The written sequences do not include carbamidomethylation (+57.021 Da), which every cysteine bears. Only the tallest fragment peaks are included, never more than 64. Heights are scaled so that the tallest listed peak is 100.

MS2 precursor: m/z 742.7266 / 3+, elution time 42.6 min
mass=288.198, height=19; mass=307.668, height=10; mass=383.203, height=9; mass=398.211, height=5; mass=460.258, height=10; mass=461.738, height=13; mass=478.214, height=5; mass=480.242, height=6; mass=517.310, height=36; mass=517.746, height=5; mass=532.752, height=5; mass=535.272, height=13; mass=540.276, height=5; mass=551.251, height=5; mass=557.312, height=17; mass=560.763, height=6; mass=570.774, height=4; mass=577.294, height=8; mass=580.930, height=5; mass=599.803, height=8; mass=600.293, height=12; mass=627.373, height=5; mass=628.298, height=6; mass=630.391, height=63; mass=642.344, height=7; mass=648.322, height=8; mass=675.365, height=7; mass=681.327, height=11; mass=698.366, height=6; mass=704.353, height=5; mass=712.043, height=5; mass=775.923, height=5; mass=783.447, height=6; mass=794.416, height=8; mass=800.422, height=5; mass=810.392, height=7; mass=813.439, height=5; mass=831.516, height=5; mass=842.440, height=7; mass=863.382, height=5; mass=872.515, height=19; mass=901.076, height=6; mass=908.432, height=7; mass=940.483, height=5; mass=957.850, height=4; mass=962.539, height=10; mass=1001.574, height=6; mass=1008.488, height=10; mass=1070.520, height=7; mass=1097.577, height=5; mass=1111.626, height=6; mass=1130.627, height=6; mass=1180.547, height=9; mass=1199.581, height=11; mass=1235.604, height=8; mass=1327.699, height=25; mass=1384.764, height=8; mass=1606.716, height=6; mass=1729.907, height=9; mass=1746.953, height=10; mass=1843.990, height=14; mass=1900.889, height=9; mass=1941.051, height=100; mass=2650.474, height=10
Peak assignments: y(2) +IR = 288.198 | y(4) +TQ = 517.310 | y(5) +L = 630.391 | y(7) +EL = 872.515 | y(8) +E = 1001.574 | y(11) +PTQ = 1327.699 | y(12) +G = 1384.764 | y(16) = 1746.953 | y(17) +P = 1843.990 | y(18) +P = 1941.051 | b(5) = 480.242 | b(6) +P = 577.294 | b(9) +PPA = 842.440 | b(12) +GPT = 1097.577 | y(9)-18 = 1111.626 | y(16)-17 = 1729.907 | PPPPA internal = 460.258 | PPPPPA internal = 557.312
Best match: DVAPPPPPAGPTQEELLTQIR
Match confidence: very strong, 99%
Runners-up: none
PTMs: none; Calculated monoisotopic mass: 2225.1692 Da; Error: -5.0 ppm; Matched intensity: 53%; Bonds covered: 12 of 20; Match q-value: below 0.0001; Protein: Large-conductance mechanosensitive channel (mscL, A5FKC3); Species: Flavobacterium johnsoniae

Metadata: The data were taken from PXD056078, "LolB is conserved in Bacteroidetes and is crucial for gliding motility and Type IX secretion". The sample derives from Flavobacterium johnsoniae. Cleavage enzyme: trypsin. MS used: timsTOF Pro.